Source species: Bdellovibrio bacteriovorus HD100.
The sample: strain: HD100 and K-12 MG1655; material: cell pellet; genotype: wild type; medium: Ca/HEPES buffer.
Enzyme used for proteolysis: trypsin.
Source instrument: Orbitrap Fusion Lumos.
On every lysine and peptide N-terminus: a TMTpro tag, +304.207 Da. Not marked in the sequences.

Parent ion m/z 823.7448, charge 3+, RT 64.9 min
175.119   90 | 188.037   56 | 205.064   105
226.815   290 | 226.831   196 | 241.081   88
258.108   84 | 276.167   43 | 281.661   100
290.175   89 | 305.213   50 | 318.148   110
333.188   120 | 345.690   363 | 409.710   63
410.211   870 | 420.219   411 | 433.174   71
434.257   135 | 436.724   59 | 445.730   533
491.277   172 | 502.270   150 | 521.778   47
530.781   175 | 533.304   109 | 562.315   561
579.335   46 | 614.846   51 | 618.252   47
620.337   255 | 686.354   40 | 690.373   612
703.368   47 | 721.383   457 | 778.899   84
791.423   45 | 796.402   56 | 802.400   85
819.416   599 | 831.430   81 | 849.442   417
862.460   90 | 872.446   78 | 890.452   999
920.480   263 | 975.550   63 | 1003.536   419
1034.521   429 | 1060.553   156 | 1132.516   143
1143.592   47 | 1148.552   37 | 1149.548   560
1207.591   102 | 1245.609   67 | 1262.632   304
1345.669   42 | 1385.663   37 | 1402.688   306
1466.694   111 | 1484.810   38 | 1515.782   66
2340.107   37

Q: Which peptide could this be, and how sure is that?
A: EGAQEALGM[+15.9949]LDNAQTSISGTR 0.99

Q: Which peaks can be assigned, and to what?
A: 175.12 [y1], 276.17 [y2], 333.19 [y3], 420.22 [y4], 533.30 [y5], 620.34 [y6], 721.38 [y7], 849.44 [y8], 920.48 [y9], 1034.52 [y10], 1149.55 [y11], 1262.63 [y12], 1466.69 [y14], 434.26 [b1], 491.28 [b2], 562.32 [b3], 690.37 [b4], 819.42 [b5], 890.45 [b6], 1003.54 [b7], 1060.55 [b8], 1207.59 [b9], 703.37 [y7-H2O], 831.43 [y8-H2O], 1132.52 [y11-NH3], 1245.61 [y12-NH3], 1345.67 [y13-CH4SO], 1402.69 [y14-CH4SO], 1515.78 [y15-CH4SO], 872.45 [b6-H2O], 1143.59 [b9-CH4SO], 791.42 [a5], 862.46 [a6], 205.06 [internal-GM[+15.9949]], 258.11 [internal-QE], 318.15 [internal-LGM[+15.9949]], 433.17 [internal-GM[+15.9949]LD], 305.21 [intact tag]

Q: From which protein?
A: Flagellin (fliC5, Q6H8R3), residues 185 to 205.

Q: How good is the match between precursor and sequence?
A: By calculation the m/z is 823.7452, which means an error of -0.5 ppm.

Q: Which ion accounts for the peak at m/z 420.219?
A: The signal at m/z 420.219 is annotated y4: the last 4 residues (SGTR), charge 1+.

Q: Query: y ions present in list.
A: y1, y2, y3, y4, y5, y6, y7, y8, y9, y10, y11, y12 and y14.